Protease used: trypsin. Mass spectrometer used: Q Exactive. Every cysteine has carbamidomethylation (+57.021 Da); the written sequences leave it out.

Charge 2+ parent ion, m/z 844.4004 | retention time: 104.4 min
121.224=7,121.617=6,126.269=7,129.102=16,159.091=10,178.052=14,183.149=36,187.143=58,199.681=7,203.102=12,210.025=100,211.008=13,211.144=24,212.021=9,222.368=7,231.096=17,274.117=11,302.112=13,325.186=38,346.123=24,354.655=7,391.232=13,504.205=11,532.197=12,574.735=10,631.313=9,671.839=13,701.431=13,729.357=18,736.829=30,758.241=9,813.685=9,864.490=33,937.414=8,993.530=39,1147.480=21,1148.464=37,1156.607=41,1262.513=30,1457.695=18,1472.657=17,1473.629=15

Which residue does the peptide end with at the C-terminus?
R (arginine).

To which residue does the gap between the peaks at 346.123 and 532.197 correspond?
Gap 186.074: tryptophan (W), residue mass 186.079.

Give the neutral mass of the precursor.
Computed: 1686.786 Da. Method: (m/z − 1.00728) × 2.

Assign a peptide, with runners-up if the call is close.
TEDWYEYEVAKVR
Estimated probability: 99%
Runners-up: nothing close

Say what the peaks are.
[(701.43, "y6"), (864.49, "y7"), (993.53, "y8"), (671.84, "y10++"), (1457.70, "y11"), (729.36, "y11++"), (231.10, "b2"), (346.12, "b3"), (532.20, "b4"), (203.10, "a2"), (504.21, "a4"), (159.09, "imm W")]

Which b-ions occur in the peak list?
b2, b3 and b4.

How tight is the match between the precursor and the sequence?
Theory gives m/z 844.4018; the error is then -1.6 ppm.

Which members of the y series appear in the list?
y6, y7, y8, y10 and y11.

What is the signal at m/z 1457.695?
m/z 1457.695 corresponds to y11, i.e. the last 11 residues (DWYEYEVAKVR), charge 1+.